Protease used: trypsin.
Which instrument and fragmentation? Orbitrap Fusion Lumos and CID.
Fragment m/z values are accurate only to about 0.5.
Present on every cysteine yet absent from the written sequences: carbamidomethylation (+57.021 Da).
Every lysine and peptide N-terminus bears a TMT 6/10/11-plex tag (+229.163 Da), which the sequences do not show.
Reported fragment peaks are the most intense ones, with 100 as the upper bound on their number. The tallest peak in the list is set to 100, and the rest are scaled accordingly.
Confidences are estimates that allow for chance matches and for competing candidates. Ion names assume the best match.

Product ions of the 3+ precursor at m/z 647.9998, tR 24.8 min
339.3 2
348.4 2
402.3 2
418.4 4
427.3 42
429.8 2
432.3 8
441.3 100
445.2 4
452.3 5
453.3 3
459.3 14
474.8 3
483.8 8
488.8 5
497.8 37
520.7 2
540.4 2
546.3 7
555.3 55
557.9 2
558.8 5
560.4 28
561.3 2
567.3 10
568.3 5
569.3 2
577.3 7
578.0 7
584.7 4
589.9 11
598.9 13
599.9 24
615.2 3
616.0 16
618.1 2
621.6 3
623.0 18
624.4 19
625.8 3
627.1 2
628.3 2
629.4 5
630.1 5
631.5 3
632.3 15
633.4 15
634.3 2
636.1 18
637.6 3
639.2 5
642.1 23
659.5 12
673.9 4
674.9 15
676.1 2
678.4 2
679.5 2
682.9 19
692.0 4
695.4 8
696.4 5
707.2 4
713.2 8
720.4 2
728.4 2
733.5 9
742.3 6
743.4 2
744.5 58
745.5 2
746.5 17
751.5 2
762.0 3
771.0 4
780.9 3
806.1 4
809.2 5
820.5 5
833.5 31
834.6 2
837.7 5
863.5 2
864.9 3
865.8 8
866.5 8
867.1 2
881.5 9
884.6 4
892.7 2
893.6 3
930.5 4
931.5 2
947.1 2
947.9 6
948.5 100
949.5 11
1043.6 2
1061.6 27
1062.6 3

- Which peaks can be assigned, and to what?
  948.5 y(9); 441.3 y(4)-H2O or b(7) 2+; 744.5 b(6); 555.3 b(9) 2+; 427.3 b(3)-H2O; 497.8 b(8) 2+; 833.5 y(8); 560.4 y(5); 1061.6 y(10); 599.9 y(11) 2+; 642.1 precursor-H2O 3+; 682.9 b(12)-H2O 2+; 746.5 y(7); 633.4 b(11)-H2O 2+; 459.3 y(4); 598.9 b(10) 2+; 659.5 y(6); 949.5 y(9) 13C; 589.9 b(10)-H2O 2+; 881.5 b(7); 733.5 b(13)-H2O 2+; 820.5 b(15) 2+; 629.4 b(5); 884.6 b(16) 2+; 771.0 b(14) 2+; 1062.6 y(10) 13C; 474.8 y(9) 2+; 863.5 b(7)-H2O; 834.6 y(8) 13C; 745.5 b(6) 13C; 402.3 y(3); 561.3 y(5) 13C

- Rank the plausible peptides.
  1) SAGPSDHIDSSVTGVQR, 99%

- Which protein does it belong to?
  NEDD4-binding protein 1 (N4BP1, O75113), residues 579 to 595.

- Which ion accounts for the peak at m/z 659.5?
  The peak at m/z 659.5 is the ion y(6), which here means the last 6 residues (VTGVQR), charge 1+.

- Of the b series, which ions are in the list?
  b5, b6, b7, b8, b9, b10, b14, b15 and b16.

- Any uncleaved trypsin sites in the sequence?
  No missed sites.